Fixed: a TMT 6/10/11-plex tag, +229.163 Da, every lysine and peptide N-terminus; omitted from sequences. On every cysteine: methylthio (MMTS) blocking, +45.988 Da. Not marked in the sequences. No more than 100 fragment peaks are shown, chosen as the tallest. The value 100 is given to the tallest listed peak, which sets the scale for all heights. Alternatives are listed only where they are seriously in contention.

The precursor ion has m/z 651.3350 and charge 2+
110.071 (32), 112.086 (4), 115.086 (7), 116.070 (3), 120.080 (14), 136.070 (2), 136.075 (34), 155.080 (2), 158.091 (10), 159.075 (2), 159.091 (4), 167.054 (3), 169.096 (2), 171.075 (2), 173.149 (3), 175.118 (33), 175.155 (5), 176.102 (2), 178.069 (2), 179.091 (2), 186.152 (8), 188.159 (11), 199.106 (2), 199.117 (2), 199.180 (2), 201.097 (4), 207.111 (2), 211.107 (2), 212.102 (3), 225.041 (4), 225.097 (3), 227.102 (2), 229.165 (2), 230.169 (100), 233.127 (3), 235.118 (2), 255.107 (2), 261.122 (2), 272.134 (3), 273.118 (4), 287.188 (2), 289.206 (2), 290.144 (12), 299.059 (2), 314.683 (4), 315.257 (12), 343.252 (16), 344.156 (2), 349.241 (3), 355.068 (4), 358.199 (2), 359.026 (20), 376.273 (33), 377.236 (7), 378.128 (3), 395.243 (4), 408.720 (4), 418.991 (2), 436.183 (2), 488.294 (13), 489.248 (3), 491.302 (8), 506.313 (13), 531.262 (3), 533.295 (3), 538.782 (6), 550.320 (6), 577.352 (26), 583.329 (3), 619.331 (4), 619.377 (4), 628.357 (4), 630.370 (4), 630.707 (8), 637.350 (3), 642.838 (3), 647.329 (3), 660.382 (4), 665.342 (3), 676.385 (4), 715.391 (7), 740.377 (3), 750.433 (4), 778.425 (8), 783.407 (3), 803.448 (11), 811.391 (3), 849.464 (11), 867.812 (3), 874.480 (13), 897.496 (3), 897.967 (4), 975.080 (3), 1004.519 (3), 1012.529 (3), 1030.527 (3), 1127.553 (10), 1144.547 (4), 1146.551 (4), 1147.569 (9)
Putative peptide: FNSSIAYDR
Probability: 0.99
Calculated mass: 1300.6615 Da
Share of listed intensity explained: 40%
Backbone bonds with an ion: 7 of 8
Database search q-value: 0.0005
Protein's organism: Rattus norvegicus
Stretches of unproven order: none
Assignments: 112.086 is immonium R-NH3, 120.080 is immonium F, 136.075 is immonium Y, 158.091 is y1-NH3, 175.118 is y1, 230.169 is cleaved tag, 272.134 is y2-H2O, 273.118 is y2-NH3, 290.144 is y2, 349.241 is a1, 377.236 is b1, 436.183 is y3-NH3, 550.320 is a3, 637.350 is a4, 647.329 is b4-H2O, 665.342 is b4, 750.433 is a5, 778.425 is b5, 811.391 is y7, 849.464 is b6, 1012.529 is b7, 1127.553 is b8

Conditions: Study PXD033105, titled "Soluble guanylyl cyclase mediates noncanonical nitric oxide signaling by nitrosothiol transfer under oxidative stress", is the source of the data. The study covers Mus musculus and Rattus norvegicus. The sample was digested using trypsin. Instrument: Q Exactive HF.